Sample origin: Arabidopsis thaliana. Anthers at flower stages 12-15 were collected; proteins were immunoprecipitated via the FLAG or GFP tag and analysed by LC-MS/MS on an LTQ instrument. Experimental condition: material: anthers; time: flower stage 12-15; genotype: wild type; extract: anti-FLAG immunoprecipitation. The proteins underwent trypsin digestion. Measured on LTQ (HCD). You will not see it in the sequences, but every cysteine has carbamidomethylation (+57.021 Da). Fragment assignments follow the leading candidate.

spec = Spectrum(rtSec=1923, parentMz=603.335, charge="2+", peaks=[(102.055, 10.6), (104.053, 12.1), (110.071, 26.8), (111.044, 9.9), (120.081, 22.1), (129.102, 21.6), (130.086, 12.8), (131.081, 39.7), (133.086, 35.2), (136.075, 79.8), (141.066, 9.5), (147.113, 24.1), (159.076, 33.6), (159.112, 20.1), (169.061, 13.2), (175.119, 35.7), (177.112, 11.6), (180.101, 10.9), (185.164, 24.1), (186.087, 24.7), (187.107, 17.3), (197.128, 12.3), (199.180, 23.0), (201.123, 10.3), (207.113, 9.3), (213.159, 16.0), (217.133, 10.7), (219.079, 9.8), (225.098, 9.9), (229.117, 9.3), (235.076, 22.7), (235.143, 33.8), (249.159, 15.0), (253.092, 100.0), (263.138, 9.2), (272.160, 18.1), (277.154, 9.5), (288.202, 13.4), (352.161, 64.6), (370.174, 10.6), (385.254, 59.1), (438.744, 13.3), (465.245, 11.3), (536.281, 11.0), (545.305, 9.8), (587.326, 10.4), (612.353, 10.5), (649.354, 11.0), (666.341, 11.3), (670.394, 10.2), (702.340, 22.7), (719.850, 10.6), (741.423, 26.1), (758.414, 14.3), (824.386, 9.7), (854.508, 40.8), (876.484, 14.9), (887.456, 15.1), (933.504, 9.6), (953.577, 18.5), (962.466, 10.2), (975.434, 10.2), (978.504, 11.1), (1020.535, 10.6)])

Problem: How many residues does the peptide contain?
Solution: The peptide is 11 residues long.

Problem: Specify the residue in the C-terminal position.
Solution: R, arginine.

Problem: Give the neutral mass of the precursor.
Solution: Computed: 1204.655 Da. Method: (m/z − 1.00728) × 2.

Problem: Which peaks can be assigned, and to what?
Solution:
y1 175.119
y2 288.202
y3 385.254
y6 670.394
y7 741.423
y8 854.508
y9 953.577
b2 253.092
b3 352.161
b4 465.245
b5 536.281
a2 225.098
imm H 110.071

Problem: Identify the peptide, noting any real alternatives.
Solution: DHVIALGDPLR
Reliability: 0.99

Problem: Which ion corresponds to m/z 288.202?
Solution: The peak at m/z 288.202 comes from y2, that is, the last 2 residues (LR), charge 1+.

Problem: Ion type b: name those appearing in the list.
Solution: b2, b3, b4 and b5.

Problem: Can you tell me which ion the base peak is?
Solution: At m/z 253.092: b2, corresponding to the first 2 residues (DH), charge 1+.